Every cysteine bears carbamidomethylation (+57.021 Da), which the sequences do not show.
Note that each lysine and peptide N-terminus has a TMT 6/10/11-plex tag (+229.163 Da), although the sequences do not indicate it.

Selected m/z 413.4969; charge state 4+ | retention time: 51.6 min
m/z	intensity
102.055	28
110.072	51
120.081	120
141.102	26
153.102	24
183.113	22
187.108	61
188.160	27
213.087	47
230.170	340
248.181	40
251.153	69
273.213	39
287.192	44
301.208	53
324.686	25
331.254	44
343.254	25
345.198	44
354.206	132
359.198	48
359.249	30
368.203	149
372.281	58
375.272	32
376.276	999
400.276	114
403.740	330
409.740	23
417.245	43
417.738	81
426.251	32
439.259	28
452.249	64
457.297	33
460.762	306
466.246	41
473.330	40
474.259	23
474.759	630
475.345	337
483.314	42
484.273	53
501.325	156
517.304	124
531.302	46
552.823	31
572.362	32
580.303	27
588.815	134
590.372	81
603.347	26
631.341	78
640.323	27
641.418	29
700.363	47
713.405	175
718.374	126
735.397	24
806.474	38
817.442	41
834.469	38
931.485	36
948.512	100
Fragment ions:
376.28 → y(1)
474.76 → b(6)^2
230.17 → tag ion
475.35 → y(2)
368.20 → b(4)^2
588.82 → b(8)^2
718.37 → b(4)-NH3
120.08 → imm(F)
948.51 → b(6)
590.37 → y(3)
417.74 → b(5)^2
631.34 → b(3)-NH3
251.15 → b(2)^2
187.11 → int(SV)
484.27 → b(2)-NH3
359.20 → b(4)-H2O^2
531.30 → b(7)^2
345.20 → b(1)
466.25 → b(6)-NH3^2
817.44 → b(5)-NH3
806.47 → a(5)
834.47 → b(5)
931.49 → b(6)-NH3
572.36 → y(3)-H2O
359.25 → y(1)-NH3
580.30 → b(8)-NH3^2
324.69 → b(3)^2
735.40 → b(4)
Candidate: DRFSVNLDVK
Certainty: very high, 99%
Modified residues: only the fixed ones
Chemical formula: C68[13C]8H125N17[15N]2O21
Theoretical neutral mass: 1649.9507 Da
Precursor error: +4.7 ppm
Bonds covered: 9 of 9
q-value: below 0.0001
Protein match: Alpha-crystallin B chain (Cryab, P23927)
Position in protein: 73-82
Protein's organism: Mus musculus
Stretches of unproven order: none

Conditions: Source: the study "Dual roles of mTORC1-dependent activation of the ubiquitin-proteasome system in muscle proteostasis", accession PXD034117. Organism: Mus musculus. Sample conditions: material: skeletal muscle. The proteins were cleaved with trypsin. MS used: Q Exactive HF.